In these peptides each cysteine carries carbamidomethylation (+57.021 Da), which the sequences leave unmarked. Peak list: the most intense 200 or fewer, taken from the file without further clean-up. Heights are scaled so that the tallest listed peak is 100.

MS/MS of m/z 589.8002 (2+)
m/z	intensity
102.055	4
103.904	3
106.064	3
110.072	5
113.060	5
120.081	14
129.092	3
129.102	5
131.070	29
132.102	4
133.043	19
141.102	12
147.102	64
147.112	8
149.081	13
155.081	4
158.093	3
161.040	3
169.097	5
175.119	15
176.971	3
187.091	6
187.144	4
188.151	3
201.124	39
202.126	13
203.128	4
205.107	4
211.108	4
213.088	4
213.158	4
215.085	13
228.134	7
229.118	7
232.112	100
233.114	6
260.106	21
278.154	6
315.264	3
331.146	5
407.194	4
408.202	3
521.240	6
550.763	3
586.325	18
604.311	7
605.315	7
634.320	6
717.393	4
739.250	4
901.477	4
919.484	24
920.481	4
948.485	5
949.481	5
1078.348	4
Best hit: CVATLLNEMK
Est. probability: 99%
Alternative assignments: n/a
PTMs: only the fixed ones | Molecular formula: C49H87N13O16S2 | Calculated monoisotopic mass: 1177.5835 Da | Matched intensity: 38% | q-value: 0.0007
Annotation:
102.055,imm E
129.102,y1-H2O
133.043,a1
147.112,y1
232.112,a2
233.114,a2+i
260.106,b2
278.154,y2
331.146,b3
407.194,y3
521.240,y4
634.320,y5
901.477,y8-H2O
919.484,y8
920.481,y8+i

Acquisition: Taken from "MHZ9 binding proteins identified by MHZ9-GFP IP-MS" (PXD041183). Organism of origin: Oryza sativa. Sample conditions: material: etiolated seedlings; treatment: ethylene; dose: 10 μL/L; time: 8 h ethylene, 2-day-old seedlings; extract: GFP-Trap immunoprecipitation. For digestion, trypsin was used. Data acquired on Q Exactive.